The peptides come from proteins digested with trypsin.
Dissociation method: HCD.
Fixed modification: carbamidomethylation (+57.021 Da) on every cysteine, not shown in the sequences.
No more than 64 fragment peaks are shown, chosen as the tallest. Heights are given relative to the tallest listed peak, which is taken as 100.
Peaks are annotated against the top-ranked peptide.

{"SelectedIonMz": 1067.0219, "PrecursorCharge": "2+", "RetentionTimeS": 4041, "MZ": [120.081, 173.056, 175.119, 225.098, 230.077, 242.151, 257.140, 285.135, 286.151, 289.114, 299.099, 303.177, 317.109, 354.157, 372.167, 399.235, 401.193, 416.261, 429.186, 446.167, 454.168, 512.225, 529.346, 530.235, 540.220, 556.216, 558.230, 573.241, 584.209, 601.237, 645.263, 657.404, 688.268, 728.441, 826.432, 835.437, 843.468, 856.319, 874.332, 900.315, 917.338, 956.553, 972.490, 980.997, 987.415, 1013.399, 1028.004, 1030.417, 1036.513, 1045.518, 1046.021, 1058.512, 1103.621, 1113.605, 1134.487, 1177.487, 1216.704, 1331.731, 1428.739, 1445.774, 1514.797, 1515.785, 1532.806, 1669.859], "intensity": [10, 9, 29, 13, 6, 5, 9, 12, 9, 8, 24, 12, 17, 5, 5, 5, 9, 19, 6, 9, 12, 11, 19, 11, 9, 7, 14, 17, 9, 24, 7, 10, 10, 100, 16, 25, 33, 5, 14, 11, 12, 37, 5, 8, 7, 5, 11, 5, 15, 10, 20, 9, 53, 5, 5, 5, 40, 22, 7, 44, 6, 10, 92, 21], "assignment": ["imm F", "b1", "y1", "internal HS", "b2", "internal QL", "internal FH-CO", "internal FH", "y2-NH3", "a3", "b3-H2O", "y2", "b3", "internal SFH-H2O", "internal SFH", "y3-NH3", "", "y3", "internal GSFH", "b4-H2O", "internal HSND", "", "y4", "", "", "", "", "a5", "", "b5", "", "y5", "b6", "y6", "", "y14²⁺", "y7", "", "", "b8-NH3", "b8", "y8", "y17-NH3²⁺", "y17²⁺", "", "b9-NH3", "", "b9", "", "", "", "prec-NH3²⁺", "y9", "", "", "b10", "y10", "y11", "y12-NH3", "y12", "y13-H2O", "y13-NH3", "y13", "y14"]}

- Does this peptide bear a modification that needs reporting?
  Yes, report carbamylation on the N-terminus.

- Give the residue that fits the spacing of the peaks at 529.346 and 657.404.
  That is a gap of 128.058, so it matches glutamine (Q) (residue mass 128.059).

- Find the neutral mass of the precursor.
  The neutral mass is 2132.029 Da, from (m/z − 1.00728) × 2.

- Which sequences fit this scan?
  [Carbamyl]-EGSFHSNDLFLDAQLLQR, 99%

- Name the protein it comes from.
  GTPase IMAP family member 5 (GIMAP5, Q96F15), residues 215 to 232.

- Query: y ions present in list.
  y1, y2, y3, y4, y5, y6, y7, y8, y9, y10, y11, y12, y13, y14 and y17.

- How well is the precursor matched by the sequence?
  Error in ppm: +0.3 (calculated m/z 1067.0216).